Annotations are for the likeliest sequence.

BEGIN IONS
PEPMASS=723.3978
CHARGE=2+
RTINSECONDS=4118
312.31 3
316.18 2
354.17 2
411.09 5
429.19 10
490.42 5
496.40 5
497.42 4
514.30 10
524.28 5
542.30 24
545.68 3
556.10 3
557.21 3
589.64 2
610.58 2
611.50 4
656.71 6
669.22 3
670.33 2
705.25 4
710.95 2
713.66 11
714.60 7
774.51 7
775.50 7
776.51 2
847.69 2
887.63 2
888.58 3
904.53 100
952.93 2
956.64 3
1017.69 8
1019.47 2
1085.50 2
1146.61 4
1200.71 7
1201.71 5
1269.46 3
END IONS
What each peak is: y4+ 490.42; y8+ 904.53; y9+ 1017.69; y10+ 1146.61; b4+ 429.19; b5+ 542.30; b9+ 956.64; b10+ 1085.50; b5-H2O+ 524.28; a5+ 514.30
Best candidate: IGEEIPFAVETLK (confident)
Modifications: none | Elemental formula: C67H108N14O21 | Calculated monoisotopic mass: 1444.7813 Da | Precursor mass error: -0.2 ppm | Explained intensity: 59% | Bonds covered: 5 of 12 | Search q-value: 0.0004 | Taxon: Bacteroides thetaiotaomicron | Residues whose order the peaks leave open: I1-E3, P6-V9, T11-K13

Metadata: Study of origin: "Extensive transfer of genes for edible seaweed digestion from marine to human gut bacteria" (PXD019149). Sample from Bacteroides thetaiotaomicron. Sample details: strain: 3731. The peptides come from proteins digested with trypsin. Instrument: LTQ Orbitrap Classic, CID. Fragments were measured at unit resolution, so match them within 0.5 m/z.